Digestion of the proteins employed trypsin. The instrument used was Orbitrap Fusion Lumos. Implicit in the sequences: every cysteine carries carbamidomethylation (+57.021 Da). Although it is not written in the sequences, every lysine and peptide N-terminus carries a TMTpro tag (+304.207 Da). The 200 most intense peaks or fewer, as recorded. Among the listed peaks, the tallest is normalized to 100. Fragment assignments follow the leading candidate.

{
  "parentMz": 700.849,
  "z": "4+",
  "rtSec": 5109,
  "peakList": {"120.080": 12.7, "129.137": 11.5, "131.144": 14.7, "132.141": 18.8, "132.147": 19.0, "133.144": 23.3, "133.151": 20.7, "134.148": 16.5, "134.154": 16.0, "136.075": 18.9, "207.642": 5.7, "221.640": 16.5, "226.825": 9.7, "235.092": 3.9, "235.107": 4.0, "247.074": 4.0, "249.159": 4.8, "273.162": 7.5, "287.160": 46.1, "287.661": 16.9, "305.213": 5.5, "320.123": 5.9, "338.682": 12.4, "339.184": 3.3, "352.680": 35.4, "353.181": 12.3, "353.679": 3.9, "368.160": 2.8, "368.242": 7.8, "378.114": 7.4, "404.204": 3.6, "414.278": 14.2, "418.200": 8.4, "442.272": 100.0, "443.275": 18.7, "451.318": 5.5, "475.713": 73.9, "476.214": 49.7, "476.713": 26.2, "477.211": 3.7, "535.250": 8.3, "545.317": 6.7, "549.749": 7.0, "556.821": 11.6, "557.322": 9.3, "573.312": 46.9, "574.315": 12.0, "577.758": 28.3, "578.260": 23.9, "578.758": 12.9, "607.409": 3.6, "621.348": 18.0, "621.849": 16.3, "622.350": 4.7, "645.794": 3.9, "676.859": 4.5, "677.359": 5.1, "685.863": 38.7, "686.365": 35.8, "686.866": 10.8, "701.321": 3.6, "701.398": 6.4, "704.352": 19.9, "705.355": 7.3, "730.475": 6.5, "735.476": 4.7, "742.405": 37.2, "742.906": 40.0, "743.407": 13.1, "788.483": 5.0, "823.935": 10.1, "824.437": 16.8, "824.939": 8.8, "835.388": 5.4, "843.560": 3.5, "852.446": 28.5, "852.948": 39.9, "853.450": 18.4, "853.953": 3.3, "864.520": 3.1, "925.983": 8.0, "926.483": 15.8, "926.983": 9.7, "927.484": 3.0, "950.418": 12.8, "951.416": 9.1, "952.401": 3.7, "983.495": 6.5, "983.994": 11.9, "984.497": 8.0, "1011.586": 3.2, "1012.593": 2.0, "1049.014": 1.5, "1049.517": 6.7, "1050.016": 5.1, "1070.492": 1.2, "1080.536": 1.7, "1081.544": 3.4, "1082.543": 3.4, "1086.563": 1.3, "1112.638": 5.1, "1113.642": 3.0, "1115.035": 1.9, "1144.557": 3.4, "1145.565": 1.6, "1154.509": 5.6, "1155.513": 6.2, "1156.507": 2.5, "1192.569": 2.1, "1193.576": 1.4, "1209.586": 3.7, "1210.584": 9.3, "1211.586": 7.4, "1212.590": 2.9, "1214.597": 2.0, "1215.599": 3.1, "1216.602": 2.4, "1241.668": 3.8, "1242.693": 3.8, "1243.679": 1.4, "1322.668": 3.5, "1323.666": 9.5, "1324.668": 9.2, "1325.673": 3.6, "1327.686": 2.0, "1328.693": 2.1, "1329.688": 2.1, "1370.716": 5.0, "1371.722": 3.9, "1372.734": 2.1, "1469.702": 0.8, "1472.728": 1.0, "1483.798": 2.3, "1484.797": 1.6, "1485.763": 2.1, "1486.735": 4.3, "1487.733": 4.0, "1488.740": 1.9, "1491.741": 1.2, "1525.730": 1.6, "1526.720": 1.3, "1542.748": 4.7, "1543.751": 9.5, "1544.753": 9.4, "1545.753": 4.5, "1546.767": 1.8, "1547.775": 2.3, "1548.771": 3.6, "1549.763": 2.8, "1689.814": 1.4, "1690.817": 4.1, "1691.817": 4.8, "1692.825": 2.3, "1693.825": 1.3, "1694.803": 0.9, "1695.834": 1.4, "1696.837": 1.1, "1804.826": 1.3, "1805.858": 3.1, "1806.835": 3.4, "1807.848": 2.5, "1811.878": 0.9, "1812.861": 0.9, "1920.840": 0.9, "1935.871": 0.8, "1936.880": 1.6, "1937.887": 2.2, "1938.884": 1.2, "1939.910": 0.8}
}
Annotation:
y4	735.476
y4(2+)	368.242
y5	864.520
y6	1011.586
y7	1112.638
y7(2+)	556.821
y8	1241.668
y8(2+)	621.348
y9	1370.716
y9(2+)	685.863
y10	1483.798
y10(2+)	742.405
y11(2+)	823.935
y12(2+)	852.446
y13(2+)	925.983
y14(2+)	983.495
y15(2+)	1049.014
b1	442.272
b1(2+)	221.640
b2	573.312
b2(2+)	287.160
b3	704.352
b3(2+)	352.680
b4	835.388
b4(2+)	418.200
b5	950.418
b5(2+)	475.713
b7	1154.509
b7(2+)	577.758
y9-18(2+)	676.859
a1	414.278
a2	545.317
int. MD	247.074
int. DFG	320.123
int. FGY	368.160
int. MMD	378.114
immonium F	120.080
immonium Y	136.075
whole tag	305.213
reporter ion	129.137
reporter ion	131.144
reporter ion	132.141
reporter ion	132.147
reporter ion	133.144
reporter ion	133.151
reporter ion	134.148
reporter ion	134.154
b2(2+) iso1	287.661
b3(2+) iso1	353.181
b1 iso1	443.275
b5(2+) iso1	476.214
b5(2+) iso2	476.713
b5(2+) iso3	477.211
y7(2+) iso1	557.322
b2 iso1	574.315
b7(2+) iso1	578.260
b7(2+) iso2	578.758
y8(2+) iso1	621.849
y8(2+) iso2	622.350
y9-18(2+) iso1	677.359
y9(2+) iso1	686.365
y9(2+) iso2	686.866
b3 iso1	705.355
y10(2+) iso1	742.906
y10(2+) iso2	743.407
y11(2+) iso1	824.437
y11(2+) iso2	824.939
y12(2+) iso1	852.948
y12(2+) iso2	853.450
y12(2+) iso3	853.953
y13(2+) iso1	926.483
y13(2+) iso2	926.983
y13(2+) iso3	927.484
b5 iso1	951.416
y14(2+) iso1	983.994
y14(2+) iso2	984.497
y6 iso1	1012.593
y7 iso1	1113.642
b7 iso1	1155.513
b7 iso2	1156.507
y9 iso1	1371.722
y9 iso2	1372.734
y10 iso1	1484.797
Match: HMMMDFGYLEETFEAGKR
Match probability: 0.99
Not ruled out: none in contention
Elemental formula: C112[13C]14H192N26[15N]4O35S3
Matched intensity: 81%
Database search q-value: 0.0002